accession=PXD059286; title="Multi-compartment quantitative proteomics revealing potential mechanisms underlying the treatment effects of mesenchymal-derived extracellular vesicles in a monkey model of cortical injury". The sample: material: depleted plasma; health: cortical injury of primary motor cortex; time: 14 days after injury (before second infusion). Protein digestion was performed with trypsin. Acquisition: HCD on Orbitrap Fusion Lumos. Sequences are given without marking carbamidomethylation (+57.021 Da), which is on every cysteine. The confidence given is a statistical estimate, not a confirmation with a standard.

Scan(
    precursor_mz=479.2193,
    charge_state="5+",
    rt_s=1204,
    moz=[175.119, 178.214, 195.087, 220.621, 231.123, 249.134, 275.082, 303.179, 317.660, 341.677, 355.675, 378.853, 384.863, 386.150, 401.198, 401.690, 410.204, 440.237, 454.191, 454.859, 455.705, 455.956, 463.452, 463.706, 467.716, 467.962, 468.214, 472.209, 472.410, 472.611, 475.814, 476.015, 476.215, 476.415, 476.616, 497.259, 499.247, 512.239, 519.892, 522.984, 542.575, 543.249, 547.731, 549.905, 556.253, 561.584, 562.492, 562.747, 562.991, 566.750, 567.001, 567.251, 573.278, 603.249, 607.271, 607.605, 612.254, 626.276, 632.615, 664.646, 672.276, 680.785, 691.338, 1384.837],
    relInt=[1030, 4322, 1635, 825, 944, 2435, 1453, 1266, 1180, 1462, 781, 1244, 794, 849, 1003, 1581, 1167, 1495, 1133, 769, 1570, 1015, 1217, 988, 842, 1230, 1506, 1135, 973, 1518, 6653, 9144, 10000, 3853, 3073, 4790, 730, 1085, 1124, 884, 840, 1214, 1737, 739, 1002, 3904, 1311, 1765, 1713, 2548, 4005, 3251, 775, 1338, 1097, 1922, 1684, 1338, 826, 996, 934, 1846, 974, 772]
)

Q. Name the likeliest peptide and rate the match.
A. KCNLGHGHKHECDQGHGHQR
Confidence in the match: 99%

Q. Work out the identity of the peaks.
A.
175.119	y1
220.621	y3++
249.134	y4++
303.179	y2
317.660	y5++
355.675	b6++
386.150	b3-NH3
401.690	y7-NH3++
410.204	y7++
440.237	y3
454.191	y11+++
467.716	y8++
475.814	precursor-NH3^5
476.015	precursor-NH3^5 isotope
476.215	precursor-NH3^5 2nd isotope
476.415	precursor-NH3^5 3rd isotope
497.259	y4
542.575	y13+++
547.731	y9++
556.253	b5-NH3
561.584	y14+++
573.278	b5
603.249	y10-H2O++
607.271	y15+++
607.605	y15+++ isotope
612.254	y10++
626.276	y16+++
632.615	b16+++
672.276	y11-NH3++
680.785	y11++
691.338	y6

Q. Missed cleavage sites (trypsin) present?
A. Missed after K1 and K9; count 2.

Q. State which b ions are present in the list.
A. b5, b6 and b16.

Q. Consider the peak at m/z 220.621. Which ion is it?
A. Identity of m/z 220.621: y3++ - the last 3 residues (HQR), charge 2+.

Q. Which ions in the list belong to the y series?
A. y1, y2, y3, y4, y5, y6, y7, y8, y9, y10, y11, y13, y14, y15 and y16.